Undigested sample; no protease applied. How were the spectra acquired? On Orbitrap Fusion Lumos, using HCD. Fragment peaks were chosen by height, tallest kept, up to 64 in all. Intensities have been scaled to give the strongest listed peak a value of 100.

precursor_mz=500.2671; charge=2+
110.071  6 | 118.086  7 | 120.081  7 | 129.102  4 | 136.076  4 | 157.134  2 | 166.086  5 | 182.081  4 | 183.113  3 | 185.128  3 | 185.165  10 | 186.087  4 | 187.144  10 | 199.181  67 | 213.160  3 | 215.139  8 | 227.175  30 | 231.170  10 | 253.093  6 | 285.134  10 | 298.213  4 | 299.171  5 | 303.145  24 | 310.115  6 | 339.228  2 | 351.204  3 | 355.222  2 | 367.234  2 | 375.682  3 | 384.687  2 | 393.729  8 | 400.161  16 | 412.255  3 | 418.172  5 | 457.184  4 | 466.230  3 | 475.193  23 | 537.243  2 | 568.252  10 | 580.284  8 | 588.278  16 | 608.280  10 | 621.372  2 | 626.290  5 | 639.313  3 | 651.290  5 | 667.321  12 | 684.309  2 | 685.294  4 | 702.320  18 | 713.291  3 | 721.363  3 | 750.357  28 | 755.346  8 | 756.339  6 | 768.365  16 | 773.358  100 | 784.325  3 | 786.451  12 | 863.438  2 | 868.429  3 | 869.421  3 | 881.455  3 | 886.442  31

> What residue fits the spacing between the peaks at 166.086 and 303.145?
Peak-to-peak difference 137.059; matches histidine (H), residue mass 137.059.

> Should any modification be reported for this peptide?
Nope.

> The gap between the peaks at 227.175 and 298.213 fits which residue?
The spacing comes out at 71.038. That corresponds to alanine (A), residue mass 71.037.

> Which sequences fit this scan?
ILANIGDHF
Chance of being right: 99%
Close rivals: none in contention

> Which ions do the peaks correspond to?
773.358,y_7
199.181,a_2
886.442,y_8
227.175,b_2
303.145,y_2
475.193,y_4
702.320,y_6
400.161,y_3-H2O
588.278,y_5
755.346,y_7-H2O
120.081,Imm-F
310.115,GDH internal
253.093,DH internal
110.071,Imm-H
418.172,y_3
299.171,LAN internal
166.086,y_1
685.294,y_6-NH3
457.184,y_4-H2O
298.213,b_3
186.087,AN internal
412.255,b_4
868.429,y_8-H2O
869.421,y_8-NH3
185.128,LA internal
157.134,LA-CO internal
684.309,y_6-H2O
Probable co-eluting peptide: FHDPAVTLV/2 at m/z 499.77, with y_1 118.086, y_2 231.170, b_2 285.134, b_5 568.252, b_6 667.321, b_7 768.365, b_8 881.455